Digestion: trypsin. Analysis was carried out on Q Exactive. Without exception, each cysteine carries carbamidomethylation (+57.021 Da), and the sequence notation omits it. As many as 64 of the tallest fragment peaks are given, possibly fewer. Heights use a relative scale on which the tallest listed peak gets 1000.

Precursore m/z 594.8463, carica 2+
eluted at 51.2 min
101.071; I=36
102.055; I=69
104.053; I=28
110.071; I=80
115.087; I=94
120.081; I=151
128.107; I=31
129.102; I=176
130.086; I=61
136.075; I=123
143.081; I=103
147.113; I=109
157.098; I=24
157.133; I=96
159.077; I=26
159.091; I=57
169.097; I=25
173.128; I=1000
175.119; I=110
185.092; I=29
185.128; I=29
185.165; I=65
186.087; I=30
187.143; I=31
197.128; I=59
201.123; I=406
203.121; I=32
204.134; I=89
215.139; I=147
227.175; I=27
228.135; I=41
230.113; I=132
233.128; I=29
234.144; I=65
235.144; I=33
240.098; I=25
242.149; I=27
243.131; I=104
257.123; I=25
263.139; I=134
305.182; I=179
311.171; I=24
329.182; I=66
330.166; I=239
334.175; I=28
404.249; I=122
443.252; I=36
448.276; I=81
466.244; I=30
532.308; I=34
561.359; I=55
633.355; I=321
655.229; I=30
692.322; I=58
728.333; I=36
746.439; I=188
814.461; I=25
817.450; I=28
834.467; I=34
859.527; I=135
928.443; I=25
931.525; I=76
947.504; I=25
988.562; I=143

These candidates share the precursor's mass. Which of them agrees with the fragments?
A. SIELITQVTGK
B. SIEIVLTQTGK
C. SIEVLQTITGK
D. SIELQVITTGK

Answer: A
Matched ions (b and y): 12 for A, 9 for B, 7 for C and 9 for D.

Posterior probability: 99%
Fragment annotation:
* 101.071 = Q immonium
* 102.055 = E immonium
* 129.102 = y1-H2O
* 130.086 = y1-NH3
* 147.113 = y1
* 159.077 = internal TG
* 173.128 = a2
* 187.143 = internal IT-CO
* 197.128 = internal IT-H2O
* 201.123 = b2
* 204.134 = y2
* 215.139 = internal IT
* 227.175 = internal LI
* 228.135 = internal QV
* 230.113 = internal TQ
* 243.131 = internal IE
* 305.182 = y3
* 311.171 = internal TQV-H2O
* 329.182 = internal TQV
* 330.166 = b3
* 404.249 = y4
* 443.252 = b4
* 532.308 = y5
* 633.355 = y6
* 746.439 = y7
* 859.527 = y8
* 988.562 = y9